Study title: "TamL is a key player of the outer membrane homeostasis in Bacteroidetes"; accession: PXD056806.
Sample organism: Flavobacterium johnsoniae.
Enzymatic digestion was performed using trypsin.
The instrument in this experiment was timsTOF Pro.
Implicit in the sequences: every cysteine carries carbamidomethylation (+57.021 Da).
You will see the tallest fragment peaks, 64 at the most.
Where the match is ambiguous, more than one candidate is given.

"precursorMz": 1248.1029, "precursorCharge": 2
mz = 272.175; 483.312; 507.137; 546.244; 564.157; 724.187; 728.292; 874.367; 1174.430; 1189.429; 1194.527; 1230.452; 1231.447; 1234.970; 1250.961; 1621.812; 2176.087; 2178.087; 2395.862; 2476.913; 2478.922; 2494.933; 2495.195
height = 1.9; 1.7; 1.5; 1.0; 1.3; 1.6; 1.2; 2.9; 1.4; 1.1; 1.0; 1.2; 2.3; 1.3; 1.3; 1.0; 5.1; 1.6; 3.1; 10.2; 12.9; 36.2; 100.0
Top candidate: GFDPGASNGAPIGGGIDYGFYPIPR
Reliability: uncertain, 60%
Alternative assignments: none of these (uncertain, 40%)
Neutral mass: 2494.191 Da
Peak labels: {"272.175": "y2", "728.292": "b8-H2O", "874.367": "b10", "1621.812": "y15", "2176.087": "y22", "2495.195": "prec"}